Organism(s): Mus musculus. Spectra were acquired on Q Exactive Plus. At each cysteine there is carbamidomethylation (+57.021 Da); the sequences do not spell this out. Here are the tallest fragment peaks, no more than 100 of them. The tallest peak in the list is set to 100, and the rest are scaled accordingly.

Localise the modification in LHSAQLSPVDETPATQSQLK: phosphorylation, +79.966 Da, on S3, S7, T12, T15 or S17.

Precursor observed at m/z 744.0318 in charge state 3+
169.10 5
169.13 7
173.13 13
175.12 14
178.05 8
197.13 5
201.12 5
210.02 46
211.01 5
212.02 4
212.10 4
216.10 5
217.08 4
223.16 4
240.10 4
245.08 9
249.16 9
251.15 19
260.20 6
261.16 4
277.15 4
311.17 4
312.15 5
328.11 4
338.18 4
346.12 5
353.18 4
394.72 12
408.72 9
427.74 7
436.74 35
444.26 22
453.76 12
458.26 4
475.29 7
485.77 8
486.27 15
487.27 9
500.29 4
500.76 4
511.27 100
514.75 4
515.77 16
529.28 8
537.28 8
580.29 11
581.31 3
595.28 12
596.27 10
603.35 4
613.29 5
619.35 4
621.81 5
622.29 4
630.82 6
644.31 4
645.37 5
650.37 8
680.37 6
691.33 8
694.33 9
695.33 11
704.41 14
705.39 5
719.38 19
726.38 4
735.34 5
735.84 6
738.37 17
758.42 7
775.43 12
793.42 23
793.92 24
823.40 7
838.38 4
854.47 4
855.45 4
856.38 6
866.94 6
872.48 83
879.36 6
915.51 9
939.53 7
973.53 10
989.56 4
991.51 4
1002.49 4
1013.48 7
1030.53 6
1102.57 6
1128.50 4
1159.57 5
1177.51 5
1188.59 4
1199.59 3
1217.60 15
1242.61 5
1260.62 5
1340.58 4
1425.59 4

ion(s): b(3) at 338.18, b(5) at 537.28 and b(6) at 650.37 | fits: S7 | does not fit: S3. y(9) 2+ at 487.27, y(9) at 973.53 and y(11) at 1217.60 will fit S7 but will not fit T12. There is a fit between y(8) 2+ at 436.74, y(8) at 872.48 and y(11) at 1217.60 and S7, and none between y(8) 2+ at 436.74, y(8) at 872.48 and y(11) at 1217.60 and T15. The site turns out to be S7: LHSAQLS[Phospho]PVDETPATQSQLK.

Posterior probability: 99%
Fragment assignments:
m/z 260.20: y(2)
m/z 475.29: y(4)
m/z 603.35: y(5)
m/z 775.43: y(7)
m/z 872.48: y(8)
m/z 436.74: y(8) 2+
m/z 973.53: y(9)
m/z 487.27: y(9) 2+
m/z 1102.57: y(10)
m/z 1217.60: y(11)
m/z 251.15: b(2)
m/z 338.18: b(3)
m/z 537.28: b(5)
m/z 650.37: b(6)
m/z 1013.48: b(9)
m/z 1128.50: b(10)
m/z 458.26: y(4)-NH3
m/z 854.47: y(8)-H2O
m/z 855.45: y(8)-NH3
m/z 427.74: y(8)-H2O 2+
m/z 1199.59: y(11)-H2O
m/z 719.38: b(7)-H3PO4
m/z 408.72: b(8)-H3PO4 2+
m/z 915.51: b(9)-H3PO4
m/z 1030.53: b(10)-H3PO4
m/z 515.77: b(10)-H3PO4 2+
m/z 1159.57: b(11)-H3PO4
m/z 580.29: b(11)-H3PO4 2+
m/z 1260.62: b(12)-H3PO4
m/z 1340.58: b(12)-H2O
m/z 630.82: b(12)-H3PO4 2+
m/z 223.16: a(2)
m/z 169.10: internal PA
m/z 169.13: internal PV-CO
m/z 197.13: internal PV
m/z 216.10: internal QS
m/z 217.08: internal DE-CO
m/z 245.08: internal DE
m/z 312.15: internal PVD
m/z 328.11: internal DET-H2O
m/z 346.12: internal DET
m/z 613.29: internal PATQSQ